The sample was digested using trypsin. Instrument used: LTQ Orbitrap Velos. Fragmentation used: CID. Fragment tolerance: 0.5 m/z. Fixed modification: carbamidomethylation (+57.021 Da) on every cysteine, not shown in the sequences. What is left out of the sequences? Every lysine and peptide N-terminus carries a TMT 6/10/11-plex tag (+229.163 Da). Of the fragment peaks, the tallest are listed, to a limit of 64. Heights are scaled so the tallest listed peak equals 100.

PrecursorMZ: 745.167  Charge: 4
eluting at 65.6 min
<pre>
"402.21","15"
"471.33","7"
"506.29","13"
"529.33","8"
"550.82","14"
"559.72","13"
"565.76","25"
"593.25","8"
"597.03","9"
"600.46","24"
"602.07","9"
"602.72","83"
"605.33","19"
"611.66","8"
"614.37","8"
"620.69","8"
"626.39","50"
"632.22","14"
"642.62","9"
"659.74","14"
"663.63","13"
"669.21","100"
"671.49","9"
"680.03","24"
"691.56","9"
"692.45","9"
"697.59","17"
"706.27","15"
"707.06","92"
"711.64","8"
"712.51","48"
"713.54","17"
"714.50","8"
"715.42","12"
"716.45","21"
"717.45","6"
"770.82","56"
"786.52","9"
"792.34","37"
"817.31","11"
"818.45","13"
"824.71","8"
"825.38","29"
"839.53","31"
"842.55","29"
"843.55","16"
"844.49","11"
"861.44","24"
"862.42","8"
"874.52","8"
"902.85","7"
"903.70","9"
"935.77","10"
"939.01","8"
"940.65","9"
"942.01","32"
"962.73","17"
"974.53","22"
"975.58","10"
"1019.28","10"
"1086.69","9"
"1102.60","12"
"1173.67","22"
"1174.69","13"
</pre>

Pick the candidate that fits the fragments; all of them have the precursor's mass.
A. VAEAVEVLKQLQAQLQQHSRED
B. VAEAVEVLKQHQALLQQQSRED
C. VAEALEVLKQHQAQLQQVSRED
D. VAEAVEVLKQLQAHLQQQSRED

Candidate C: VAEALEVLKQHQAQLQQVSRED.

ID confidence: high, 99%
Assignments: 506.29 [y4], 605.33 [y5], 861.44 [y7], 974.53 [y8], 1102.60 [y9], 1173.67 [y10], 962.73 [y14^2], 1019.28 [y15^2], 529.33 [b3], 600.46 [b4], 842.55 [b6], 471.33 [b7^2], 770.82 [b10^2], 602.72 [b12^3], 626.39 [b13^3], 669.21 [b14^3], 402.21 [y3-NH3], 715.42 [y6-H2O], 843.55 [b6 13C], 862.42 [y7 13C], 975.58 [y8 13C], 1174.69 [y10 13C]